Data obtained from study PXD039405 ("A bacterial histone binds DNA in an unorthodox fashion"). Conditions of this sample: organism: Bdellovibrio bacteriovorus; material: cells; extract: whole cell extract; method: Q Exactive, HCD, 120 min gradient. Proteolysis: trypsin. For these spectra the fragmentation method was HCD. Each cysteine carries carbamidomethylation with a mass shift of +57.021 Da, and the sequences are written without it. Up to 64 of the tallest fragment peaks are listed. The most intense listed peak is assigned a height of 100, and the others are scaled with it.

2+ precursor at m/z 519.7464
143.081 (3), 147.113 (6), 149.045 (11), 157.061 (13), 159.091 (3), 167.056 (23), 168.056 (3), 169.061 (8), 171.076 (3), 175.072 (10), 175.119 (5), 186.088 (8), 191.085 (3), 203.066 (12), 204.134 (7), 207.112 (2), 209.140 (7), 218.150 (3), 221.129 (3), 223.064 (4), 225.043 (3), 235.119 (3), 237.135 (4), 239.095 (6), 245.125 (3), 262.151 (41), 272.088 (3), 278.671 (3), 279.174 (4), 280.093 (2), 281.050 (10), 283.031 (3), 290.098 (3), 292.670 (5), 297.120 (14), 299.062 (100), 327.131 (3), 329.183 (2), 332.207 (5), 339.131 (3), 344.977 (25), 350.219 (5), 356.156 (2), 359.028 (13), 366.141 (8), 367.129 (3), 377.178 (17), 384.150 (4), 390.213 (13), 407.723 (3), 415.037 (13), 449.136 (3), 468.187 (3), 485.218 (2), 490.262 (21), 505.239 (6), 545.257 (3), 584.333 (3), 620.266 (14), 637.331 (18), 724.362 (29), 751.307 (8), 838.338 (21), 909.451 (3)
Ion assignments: 175.12 y1 +R | 262.15 y2 +S | 377.18 y3 +D | 490.26 y4 +L | 637.33 y5 +F | 724.36 y6 +S | 909.45 y8 +GQ | 245.13 y2-NH3 | 169.06 b2-H2O | 297.12 b3-H2O | 384.15 b4-H2O
Candidate: EGQSFLDSR [99%]
Modifications: none | Molecular formula: C43H67N13O17 | Theoretical neutral mass: 1037.4778 Da | Error: +0.4 ppm | Intensity explained: 27% | Bonds covered: 7 of 8 | From protein: TolB protein (Bd0632, Q6MQ52) | Neutral mass: 1037.478 Da | Residues the ladder does not order: G2-Q3